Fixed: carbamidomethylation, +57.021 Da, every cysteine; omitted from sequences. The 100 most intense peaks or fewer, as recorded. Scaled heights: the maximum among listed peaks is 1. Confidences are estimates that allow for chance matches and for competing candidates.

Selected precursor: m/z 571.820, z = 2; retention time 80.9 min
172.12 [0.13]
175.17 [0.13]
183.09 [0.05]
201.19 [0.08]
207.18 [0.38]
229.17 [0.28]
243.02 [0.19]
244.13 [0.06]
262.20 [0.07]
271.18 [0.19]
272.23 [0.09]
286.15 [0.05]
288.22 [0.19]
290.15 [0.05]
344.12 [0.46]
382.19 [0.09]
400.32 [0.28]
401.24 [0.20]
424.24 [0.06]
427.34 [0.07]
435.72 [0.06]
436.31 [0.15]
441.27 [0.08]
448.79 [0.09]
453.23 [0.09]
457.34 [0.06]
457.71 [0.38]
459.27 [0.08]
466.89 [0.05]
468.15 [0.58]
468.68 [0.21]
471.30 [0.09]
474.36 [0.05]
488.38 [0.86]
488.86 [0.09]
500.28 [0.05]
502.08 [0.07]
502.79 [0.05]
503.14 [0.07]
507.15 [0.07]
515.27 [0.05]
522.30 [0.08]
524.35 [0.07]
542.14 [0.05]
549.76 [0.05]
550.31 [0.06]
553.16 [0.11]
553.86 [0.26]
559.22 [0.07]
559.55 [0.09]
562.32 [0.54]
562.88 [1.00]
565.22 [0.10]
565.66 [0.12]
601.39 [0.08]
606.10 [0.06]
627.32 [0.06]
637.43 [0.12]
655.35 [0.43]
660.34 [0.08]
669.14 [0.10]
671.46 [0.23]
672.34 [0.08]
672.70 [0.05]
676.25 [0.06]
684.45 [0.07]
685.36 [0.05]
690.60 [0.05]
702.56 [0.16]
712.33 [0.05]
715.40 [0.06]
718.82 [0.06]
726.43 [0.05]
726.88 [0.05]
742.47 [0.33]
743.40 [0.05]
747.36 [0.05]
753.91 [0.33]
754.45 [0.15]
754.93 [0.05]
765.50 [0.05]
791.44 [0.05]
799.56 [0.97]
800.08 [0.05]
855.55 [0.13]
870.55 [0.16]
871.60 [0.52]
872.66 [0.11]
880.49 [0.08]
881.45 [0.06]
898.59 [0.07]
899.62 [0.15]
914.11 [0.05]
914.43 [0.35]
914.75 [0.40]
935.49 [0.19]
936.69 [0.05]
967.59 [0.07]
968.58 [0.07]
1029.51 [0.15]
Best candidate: IDDPTISLIR (confidence 99%)
Formula: C50H87N13O17
Calculated mass: 1141.6343 Da
Intensity explained: 46%
Protein: Cyclic nucleotide-binding domain-containing protein (AB1Y20_013911, A0AB34II84)
Measured neutral mass: 1141.625 Da
Residues the ladder does not order: none
Interpreted peaks:
y1: 175.17
a2: 201.19
b2: 229.17
y2-NH3: 271.18
y2: 288.22
b3: 344.12
y7++: 400.32
b4: 441.27
y8++: 457.71
y4-NH3: 471.30
y4: 488.38
y9++: 515.27
b5-H2O: 524.35
precursor-H2O++: 562.88
y5: 601.39
a6: 627.32
b6-H2O: 637.43
b6: 655.35
y6-H2O: 684.45
y6: 702.56
b7: 742.47
b7 13C: 743.40
y7: 799.56
b8: 855.55
y8: 914.75
b9: 968.58
y9: 1029.51

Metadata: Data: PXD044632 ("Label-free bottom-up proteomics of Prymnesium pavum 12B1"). The sample comes from Prymnesium parvum. The sample: strain: 12B1; material: lyophilized cell pellet; extract: tryptic peptides (urea/SDS lysate). Digestion of the proteins employed trypsin. Data were collected with CID fragmentation on Orbitrap Fusion. Fragment tolerance: 0.5 m/z.